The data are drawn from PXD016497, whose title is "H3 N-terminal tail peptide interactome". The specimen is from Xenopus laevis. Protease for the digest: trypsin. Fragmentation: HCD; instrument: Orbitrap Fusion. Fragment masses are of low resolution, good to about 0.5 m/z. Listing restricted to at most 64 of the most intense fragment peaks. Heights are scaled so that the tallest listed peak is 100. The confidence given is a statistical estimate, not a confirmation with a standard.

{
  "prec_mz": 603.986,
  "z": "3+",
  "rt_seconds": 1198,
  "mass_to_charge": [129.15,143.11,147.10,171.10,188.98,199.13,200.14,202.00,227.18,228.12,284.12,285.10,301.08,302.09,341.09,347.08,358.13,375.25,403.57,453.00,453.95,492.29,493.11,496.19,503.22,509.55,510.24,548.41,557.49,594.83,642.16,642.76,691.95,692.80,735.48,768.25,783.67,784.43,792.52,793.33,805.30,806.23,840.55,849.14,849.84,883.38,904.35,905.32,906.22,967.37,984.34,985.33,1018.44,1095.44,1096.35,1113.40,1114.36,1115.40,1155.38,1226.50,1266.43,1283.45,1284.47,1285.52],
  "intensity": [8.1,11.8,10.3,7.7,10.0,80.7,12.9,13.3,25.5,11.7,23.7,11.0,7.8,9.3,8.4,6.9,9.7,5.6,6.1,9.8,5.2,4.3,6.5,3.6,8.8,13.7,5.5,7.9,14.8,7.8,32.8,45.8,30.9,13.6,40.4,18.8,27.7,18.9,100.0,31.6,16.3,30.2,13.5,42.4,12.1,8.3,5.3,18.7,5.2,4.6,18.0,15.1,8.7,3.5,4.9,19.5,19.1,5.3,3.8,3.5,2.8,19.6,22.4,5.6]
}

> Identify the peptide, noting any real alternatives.
  ILNSVGIETDQHRAEK (secure)

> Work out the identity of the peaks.
- 792.52: y(14)^2
- 199.13: a(2)
- 642.76: y(11)^2
- 849.14: y(15)^2
- 735.48: y(13)^2
- 691.95: y(12)^2
- 227.18: b(2)
- 1283.45: y(11)
- 1113.40: y(9)
- 768.25: y(6)
- 984.34: y(8)
- 557.49: y(9)^2
- 147.10: y(1)
- 503.22: y(4)
- 341.09: b(3)
- 883.38: y(7)
- 171.10: b(3)^2
- 347.08: y(3)
- 493.11: y(8)^2
- 510.24: b(5)-NH3
- 1096.35: y(9)-NH3
- 967.37: y(8)-NH3
- 1226.50: y(10)
- 1095.44: y(9)-H2O
- 1266.43: y(11)-NH3

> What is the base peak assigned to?
The annotation at m/z 792.52 is y(14)^2, which stands for the last 14 residues (NSVGIETDQHRAEK), charge 2+.

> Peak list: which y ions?
y1, y3, y4, y6, y7, y8, y9, y10, y11, y12, y13, y14 and y15.